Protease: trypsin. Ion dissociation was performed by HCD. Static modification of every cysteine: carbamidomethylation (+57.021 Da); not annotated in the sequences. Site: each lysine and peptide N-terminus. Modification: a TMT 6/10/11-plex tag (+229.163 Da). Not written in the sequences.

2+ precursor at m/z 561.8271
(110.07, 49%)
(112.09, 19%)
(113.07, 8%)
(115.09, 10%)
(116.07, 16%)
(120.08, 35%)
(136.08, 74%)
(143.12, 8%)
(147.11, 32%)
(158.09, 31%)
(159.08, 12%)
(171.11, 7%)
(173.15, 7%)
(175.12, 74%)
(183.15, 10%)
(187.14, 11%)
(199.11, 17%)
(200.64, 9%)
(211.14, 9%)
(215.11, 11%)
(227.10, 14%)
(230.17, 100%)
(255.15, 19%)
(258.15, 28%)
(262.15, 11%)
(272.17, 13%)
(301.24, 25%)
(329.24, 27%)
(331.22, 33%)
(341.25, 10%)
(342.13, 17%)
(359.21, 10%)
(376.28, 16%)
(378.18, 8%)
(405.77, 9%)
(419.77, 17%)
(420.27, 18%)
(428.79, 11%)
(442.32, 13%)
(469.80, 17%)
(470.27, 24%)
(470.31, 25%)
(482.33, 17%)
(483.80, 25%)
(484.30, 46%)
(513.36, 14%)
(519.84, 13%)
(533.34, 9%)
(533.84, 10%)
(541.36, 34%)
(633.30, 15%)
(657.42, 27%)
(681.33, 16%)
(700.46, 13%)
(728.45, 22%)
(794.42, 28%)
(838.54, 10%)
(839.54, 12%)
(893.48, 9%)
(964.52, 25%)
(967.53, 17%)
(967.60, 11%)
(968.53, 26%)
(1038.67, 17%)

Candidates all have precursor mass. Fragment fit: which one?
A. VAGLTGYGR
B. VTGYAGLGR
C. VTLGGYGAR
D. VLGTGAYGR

D, that is, VLGTGAYGR.

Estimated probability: 0.99
Ions assigned: intact tag 230.17, immonium Y 136.08, y1 175.12, y1-NH3 158.09, y8 794.42, b5 657.42, b1 329.24, a1 301.24, b6 728.45, immonium R-NH3 112.09, y7 681.33, b2 442.32, a6 700.46, y2-NH3 215.11, y3-NH3 378.18